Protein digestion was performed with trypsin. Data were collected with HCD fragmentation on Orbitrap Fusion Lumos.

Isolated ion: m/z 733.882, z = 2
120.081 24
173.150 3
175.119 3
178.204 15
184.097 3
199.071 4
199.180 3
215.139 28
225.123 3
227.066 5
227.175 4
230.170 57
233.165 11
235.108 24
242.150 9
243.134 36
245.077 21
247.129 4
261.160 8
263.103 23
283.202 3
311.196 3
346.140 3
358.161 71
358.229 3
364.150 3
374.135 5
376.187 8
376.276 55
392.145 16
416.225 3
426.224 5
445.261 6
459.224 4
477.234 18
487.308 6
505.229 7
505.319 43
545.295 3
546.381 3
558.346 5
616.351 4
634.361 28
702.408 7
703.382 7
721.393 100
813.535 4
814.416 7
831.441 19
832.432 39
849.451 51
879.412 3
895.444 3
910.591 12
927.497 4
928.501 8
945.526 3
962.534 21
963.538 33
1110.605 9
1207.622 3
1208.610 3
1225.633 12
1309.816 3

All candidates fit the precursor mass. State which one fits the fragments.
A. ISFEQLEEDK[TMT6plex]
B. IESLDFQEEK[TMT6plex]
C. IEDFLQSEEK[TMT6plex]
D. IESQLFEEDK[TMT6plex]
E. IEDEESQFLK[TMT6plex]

(C)
Matched b and y ions per candidate: 2 for A, 4 for B, 9 for C, 2 for D and 3 for E.

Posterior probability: 0.99
Assigned peaks: 721.393 (y4), 358.161 (b3), 230.170 (cleaved tag), 376.276 (y1), 849.451 (y5), 505.319 (y2), 832.432 (y5-NH3), 243.134 (b2), 215.139 (a2), 634.361 (y3), 120.081 (imm. F), 235.108 (internal-DF-CO), 263.103 (internal-DF), 245.077 (internal-ED), 962.534 (y6), 831.441 (y5-H2O), 477.234 (a4), 392.145 (internal-EDF), 233.165 (internal-FL-CO), 242.150 (internal-LQ), 261.160 (internal-FL), 376.187 (internal-DFL), 703.382 (y4-H2O), 505.229 (b4), 487.308 (y2-H2O), 374.135 (internal-EDF-H2O), 227.066 (internal-ED-H2O), 616.351 (y3-H2O), 416.225 (y5-H2O++), 225.123 (b2-H2O)